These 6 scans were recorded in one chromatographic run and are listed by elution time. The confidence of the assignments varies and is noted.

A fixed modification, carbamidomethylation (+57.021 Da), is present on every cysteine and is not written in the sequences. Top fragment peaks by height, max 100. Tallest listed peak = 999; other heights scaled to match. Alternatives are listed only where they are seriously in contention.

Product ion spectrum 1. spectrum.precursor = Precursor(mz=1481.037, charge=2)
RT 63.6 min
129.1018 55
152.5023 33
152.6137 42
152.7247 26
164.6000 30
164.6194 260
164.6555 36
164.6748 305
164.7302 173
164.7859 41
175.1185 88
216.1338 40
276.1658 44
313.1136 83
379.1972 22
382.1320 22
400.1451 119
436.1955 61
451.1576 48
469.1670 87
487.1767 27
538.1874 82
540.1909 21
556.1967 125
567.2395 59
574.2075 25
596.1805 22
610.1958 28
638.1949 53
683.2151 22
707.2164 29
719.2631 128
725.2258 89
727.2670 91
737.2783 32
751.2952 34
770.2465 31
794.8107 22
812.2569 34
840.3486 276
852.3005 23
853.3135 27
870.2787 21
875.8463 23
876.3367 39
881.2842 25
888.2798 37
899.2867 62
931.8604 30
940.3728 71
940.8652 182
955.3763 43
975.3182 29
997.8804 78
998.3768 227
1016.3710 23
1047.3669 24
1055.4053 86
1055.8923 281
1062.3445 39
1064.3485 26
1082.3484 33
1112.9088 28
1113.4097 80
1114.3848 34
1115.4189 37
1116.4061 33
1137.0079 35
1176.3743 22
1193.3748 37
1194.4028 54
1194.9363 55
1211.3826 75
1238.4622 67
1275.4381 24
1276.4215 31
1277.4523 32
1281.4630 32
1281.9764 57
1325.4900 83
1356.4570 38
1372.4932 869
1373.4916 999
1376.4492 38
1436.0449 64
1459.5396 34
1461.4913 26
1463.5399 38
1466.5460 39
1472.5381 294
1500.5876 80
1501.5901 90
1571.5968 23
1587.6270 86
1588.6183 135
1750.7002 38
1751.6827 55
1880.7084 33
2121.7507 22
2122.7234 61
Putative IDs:
* S(-h2o)DQSSSYDDDEYSKPCCDLCMCTR, probability 0.55
* SD(-h2o)QSSSYDDDEYSKPCCDLCMCTR, probability 0.25
* SDQS(-h2o)SSYDDDEYSKPCCDLCMCTR, probability 0.10
Explained peaks, taking the likeliest candidate: 175.1185 y(1) +R | 276.1658 y(2) +T | 436.1955 y(3) +C | 567.2395 y(4) +M | 727.2670 y(5) +C | 840.3486 y(6) +L | 955.3763 y(7) +D | 1115.4189 y(8) +C | 1275.4381 y(9) +C | 1372.4932 y(10) +P | 1500.5876 y(11) +K | 1587.6270 y(12) +S | 1750.7002 y(13) +Y | 875.8463 y(13)^2 | 940.3728 y(14)^2 +E | 997.8804 y(15)^2 +D | 1055.4053 y(16)^2 +D | 1112.9088 y(17)^2 +D | 1281.4630 y(20)^2 +SSY | 313.1136 b(3) +S(-h2o)DQ | 400.1451 b(4) +S | 487.1767 b(5) +S | 574.2075 b(6) +S | 737.2783 b(7) +Y | 852.3005 b(8) +D | 1082.3484 b(10) +DD | 1211.3826 b(11) +E | 1461.4913 b(13) +YS | 2121.7507 b(18) | 931.8604 y(14)-NH3^2 | 382.1320 b(4)-H2O | 469.1670 b(5)-H2O | 556.1967 b(6)-H2O | 719.2631 b(7)-H2O | 1064.3485 b(10)-H2O | 1193.3748 b(11)-H2O | 1356.4570 b(12)-H2O | 1571.5968 b(14)-H2O | 1472.5381 parent-NH3^2 | 216.1338 internal-SK | 379.1972 internal-YSK | 1373.4916 y(10) iso1 | 1501.5901 y(11) iso1 | 1588.6183 y(12) iso1

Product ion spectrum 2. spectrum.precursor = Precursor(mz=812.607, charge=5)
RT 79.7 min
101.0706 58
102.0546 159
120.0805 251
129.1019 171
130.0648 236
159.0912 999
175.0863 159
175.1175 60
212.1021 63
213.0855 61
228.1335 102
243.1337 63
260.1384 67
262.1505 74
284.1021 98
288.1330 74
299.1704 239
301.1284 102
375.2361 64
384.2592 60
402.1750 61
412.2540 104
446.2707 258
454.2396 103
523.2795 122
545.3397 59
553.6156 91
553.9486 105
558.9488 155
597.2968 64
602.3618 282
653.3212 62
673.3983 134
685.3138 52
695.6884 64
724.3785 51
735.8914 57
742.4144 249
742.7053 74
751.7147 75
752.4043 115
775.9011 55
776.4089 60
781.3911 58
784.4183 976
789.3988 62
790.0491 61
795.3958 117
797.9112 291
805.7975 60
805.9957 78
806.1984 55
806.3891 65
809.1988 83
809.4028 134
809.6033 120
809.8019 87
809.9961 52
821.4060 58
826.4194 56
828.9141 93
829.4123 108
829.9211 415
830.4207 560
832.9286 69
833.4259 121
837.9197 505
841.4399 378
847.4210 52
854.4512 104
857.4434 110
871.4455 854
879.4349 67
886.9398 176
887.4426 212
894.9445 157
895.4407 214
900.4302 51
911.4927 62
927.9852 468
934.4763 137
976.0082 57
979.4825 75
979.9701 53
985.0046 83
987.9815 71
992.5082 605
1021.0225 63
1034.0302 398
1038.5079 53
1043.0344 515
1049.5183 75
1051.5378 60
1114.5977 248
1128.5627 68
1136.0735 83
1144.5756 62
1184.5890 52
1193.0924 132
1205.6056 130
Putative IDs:
* LNALKPDNRIESEGGFIETWNP(ox)NNKPFQCAGVALSR, probability 0.70
Explained peaks: 175.1175 y(1) +R | 262.1505 y(2) +S | 375.2361 y(3) +L | 446.2707 y(4) +A | 545.3397 y(5) +V | 602.3618 y(6) +G | 673.3983 y(7) +A | 833.4259 y(8) +C | 1205.6056 y(11) +PFQ | 724.3785 y(13)^2 +NK | 781.3911 y(14)^2 +N | 837.9197 y(15)^2 +P(ox) | 558.9488 y(15)^3 | 894.9445 y(16)^2 +N | 987.9815 y(17)^2 +W | 1038.5079 y(18)^2 +T | 228.1335 b(2) +LN | 299.1704 b(3) +A | 412.2540 b(4) +L | 797.9112 b(15)^2 | 871.4455 b(16)^2 +F | 927.9852 b(17)^2 +I | 992.5082 b(18)^2 +E | 1043.0344 b(19)^2 +T | 695.6884 b(19)^3 | 1136.0735 b(20)^2 +W | 1193.0924 b(21)^2 +N | 828.9141 y(15)-H2O^2 | 829.4123 y(15)-NH3^2 | 789.3988 b(15)-NH3^2 | 1034.0302 b(19)-H2O^2 | 1184.5890 b(21)-NH3^2 | 384.2592 a(4) | 809.1988 parent-NH3^5 | 213.0855 internal-PD | 243.1337 internal-IE | 260.1384 internal-TW-CO | 288.1330 internal-TW | 301.1284 internal-WN | 402.1750 internal-TWN | 454.2396 internal-NNKP | 101.0706 imm. Q | 102.0546 imm. E | 120.0805 imm. F | 159.0912 imm. W | 809.4028 parent-NH3^5 iso1 | 809.6033 parent-NH3^5 iso2 | 809.8019 parent-NH3^5 iso3 | 895.4407 y(16)^2 iso1

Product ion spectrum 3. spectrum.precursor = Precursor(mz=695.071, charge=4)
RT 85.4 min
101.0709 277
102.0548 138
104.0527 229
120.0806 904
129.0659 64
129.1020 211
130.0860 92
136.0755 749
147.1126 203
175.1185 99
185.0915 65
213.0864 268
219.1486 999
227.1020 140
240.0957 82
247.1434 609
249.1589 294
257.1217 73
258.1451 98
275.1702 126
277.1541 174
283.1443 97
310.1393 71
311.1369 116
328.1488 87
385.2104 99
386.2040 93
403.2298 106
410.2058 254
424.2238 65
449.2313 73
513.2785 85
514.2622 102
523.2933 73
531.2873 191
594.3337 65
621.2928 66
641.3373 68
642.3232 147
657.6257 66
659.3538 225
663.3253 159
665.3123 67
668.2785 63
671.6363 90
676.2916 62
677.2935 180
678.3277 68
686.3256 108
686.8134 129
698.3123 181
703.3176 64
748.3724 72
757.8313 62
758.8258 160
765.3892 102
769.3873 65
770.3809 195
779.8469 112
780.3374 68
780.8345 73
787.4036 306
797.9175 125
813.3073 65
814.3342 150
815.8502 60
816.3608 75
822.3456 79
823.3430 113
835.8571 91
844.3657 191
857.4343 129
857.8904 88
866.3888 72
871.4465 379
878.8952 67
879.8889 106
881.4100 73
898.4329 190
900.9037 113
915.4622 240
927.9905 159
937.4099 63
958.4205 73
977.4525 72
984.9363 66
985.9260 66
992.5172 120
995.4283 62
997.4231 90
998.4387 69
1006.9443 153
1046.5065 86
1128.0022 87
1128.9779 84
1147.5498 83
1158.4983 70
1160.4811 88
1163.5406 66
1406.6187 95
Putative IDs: none found

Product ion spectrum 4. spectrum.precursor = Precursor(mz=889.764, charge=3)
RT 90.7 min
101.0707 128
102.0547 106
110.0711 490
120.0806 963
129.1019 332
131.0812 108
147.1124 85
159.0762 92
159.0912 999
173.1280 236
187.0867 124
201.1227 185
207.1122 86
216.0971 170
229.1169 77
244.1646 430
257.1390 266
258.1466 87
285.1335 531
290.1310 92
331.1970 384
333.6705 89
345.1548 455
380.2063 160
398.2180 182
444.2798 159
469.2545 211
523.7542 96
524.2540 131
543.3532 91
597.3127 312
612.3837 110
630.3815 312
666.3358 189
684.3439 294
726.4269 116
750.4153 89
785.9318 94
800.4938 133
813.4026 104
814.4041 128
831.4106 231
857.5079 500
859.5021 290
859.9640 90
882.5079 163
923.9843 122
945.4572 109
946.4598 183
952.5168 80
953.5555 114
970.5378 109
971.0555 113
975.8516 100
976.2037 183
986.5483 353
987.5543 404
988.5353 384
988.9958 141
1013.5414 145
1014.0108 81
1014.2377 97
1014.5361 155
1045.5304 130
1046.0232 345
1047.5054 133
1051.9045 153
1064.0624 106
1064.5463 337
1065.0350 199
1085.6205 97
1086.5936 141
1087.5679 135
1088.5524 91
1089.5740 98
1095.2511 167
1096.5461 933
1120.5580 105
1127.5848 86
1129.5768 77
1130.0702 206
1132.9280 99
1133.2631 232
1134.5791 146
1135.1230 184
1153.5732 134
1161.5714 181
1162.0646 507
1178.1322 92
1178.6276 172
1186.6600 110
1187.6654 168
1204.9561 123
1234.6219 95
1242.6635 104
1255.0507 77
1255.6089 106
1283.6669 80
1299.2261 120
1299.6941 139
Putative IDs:
* SAWMTDEEFAREM(ox)LAGVNPNLIR isolated at M+1, probability 0.50
Explained peaks: 612.3837 y(5) | 726.4269 y(6) +N | 882.5079 y(8) +GV | 953.5555 y(9) +A | 1045.5304 y(18)^2 | 1161.5714 y(20)^2 +MT | 159.0762 b(2) +SA | 345.1548 b(3) +W | 131.0812 a(2) | 102.0547 imm. E | 120.0806 imm. F | 159.0912 imm. W | 1046.0232 y(18)^2 iso1 | 1162.0646 y(20)^2 iso1

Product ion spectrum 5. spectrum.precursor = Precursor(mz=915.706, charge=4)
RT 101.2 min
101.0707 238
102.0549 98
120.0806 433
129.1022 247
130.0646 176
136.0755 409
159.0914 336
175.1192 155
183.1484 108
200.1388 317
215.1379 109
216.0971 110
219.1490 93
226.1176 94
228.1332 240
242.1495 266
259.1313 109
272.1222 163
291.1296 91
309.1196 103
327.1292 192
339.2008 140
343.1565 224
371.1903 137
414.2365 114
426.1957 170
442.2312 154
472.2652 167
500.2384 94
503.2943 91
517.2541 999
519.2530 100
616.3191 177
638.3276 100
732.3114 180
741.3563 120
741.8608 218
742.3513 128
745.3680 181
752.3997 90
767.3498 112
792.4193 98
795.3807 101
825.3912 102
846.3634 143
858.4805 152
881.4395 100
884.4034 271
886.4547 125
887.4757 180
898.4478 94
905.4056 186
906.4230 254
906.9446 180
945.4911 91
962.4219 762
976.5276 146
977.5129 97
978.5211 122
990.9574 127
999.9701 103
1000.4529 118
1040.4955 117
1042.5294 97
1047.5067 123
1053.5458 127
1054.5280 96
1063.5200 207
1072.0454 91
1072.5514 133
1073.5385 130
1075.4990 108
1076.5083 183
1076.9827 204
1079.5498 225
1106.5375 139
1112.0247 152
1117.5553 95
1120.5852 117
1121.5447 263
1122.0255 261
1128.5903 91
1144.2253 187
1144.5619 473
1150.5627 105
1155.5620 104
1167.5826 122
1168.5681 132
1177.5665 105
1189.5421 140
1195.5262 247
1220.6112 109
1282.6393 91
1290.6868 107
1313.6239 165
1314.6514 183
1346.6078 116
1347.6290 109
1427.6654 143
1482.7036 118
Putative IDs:
* VN(deam)GVAPGPVWTPIQPASKPAEMIQNLGCEVPMNR isolated at M+1, probability 0.40
* VN(deam)GVAPGPVWTPIQ(deam)PASKPAEMIQNLGCEVPMNR, probability 0.30
* VN(deam)GVAPGPVWTPIQPASKPAEMIQ(deam)NLGCEVPMNR, probability 0.15
Explained peaks, taking the likeliest candidate: 175.1192 y(1) +R | 517.2541 y(4) +PMN | 259.1313 y(4)^2 | 616.3191 y(5) +V | 745.3680 y(6) +E | 905.4056 y(7) +C | 962.4219 y(8) +G | 1075.4990 y(9) +L | 1189.5421 y(10) +N | 1121.5447 y(20)^2 | 272.1222 b(3) +VN(deam)G | 371.1903 b(4) +V | 442.2312 b(5) +A | 792.4193 b(9) | 978.5211 b(10) +W | 1079.5498 b(11) +T | 500.2384 y(4)-NH3 | 976.5276 b(20)-NH3^2 | 1106.5375 b(22)-NH3^2 | 414.2365 a(5) | 226.1176 internal-APG | 228.1332 internal-GVA | 339.2008 internal-PIQ | 638.3276 internal-PGPVWT | 101.0707 imm. Q | 102.0549 imm. E | 159.0914 imm. W | 1076.5083 y(9) iso1

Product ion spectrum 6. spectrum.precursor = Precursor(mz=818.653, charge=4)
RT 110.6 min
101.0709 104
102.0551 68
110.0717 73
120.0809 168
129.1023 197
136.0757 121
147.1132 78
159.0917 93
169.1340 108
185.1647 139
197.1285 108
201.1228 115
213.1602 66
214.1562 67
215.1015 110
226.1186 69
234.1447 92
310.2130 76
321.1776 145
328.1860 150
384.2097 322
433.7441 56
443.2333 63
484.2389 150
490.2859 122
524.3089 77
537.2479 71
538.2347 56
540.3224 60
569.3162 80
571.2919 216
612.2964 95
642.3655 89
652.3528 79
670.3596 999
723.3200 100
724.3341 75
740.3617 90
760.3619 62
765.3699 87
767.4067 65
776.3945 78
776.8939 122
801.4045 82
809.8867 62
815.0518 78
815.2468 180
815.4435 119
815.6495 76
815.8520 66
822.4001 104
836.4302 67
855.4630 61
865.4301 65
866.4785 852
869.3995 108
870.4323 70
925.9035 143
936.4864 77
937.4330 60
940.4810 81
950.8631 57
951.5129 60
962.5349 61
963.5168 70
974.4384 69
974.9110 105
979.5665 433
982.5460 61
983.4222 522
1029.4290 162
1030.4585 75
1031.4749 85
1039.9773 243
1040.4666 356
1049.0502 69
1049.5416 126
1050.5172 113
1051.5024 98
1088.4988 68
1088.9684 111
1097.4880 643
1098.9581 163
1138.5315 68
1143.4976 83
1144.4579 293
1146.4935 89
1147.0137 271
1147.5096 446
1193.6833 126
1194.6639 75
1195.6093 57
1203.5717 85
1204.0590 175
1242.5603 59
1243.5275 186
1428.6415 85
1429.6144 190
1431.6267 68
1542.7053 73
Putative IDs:
* TPLMQVPVLVDLN(deam)GNHLWVN(deam)CEQQYSSK, probability 0.95
Formula: C144H223N37O46S2
Explained peaks: 147.1132 y(1) +K | 234.1447 y(2) +S | 321.1776 y(3) +S | 484.2389 y(4) +Y | 612.2964 y(5) +Q | 740.3617 y(6) +Q | 869.3995 y(7) +E | 1029.4290 y(8) +C | 1144.4579 y(9) +N(deam) | 1243.5275 y(10) +V | 1429.6144 y(11) +W | 1542.7053 y(12) +L | 925.9035 y(15)^2 +GNH | 983.4222 y(16)^2 +N(deam) | 1039.9773 y(17)^2 +L | 1097.4880 y(18)^2 +D | 1147.0137 y(19)^2 +V | 1203.5717 y(20)^2 +L | 443.2333 b(4) | 571.2919 b(5) +Q | 670.3596 b(6) +V | 767.4067 b(7) +P | 866.4785 b(8) +V | 979.5665 b(9) +L | 129.1023 y(1)-H2O | 723.3200 y(6)-NH3 | 974.9110 y(16)-NH3^2 | 1088.9684 y(18)-NH3^2 | 652.3528 b(6)-H2O | 962.5349 b(9)-NH3 | 642.3655 a(6) | 169.1340 internal-VP-CO | 185.1647 internal-VL-CO | 197.1285 internal-VP | 213.1602 internal-VL | 215.1015 internal-VD | 310.2130 internal-PVL | 328.1860 internal-LVD | 524.3089 internal-PVLVD | 569.3162 internal-PLMQV | 101.0709 imm. Q | 102.0551 imm. E | 110.0717 imm. H | 136.0757 imm. Y | 159.0917 imm. W | 1147.5096 y(19)^2 iso1

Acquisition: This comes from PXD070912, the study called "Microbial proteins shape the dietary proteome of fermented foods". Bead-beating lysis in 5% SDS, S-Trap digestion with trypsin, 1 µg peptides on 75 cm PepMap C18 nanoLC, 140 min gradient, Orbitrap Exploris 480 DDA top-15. Sample conditions: material: tempeh; extract: SDS lysate, S-Trap tryptic peptides. Digestion: trypsin. Note that the data were acquired on Orbitrap Exploris 480 with HCD fragmentation.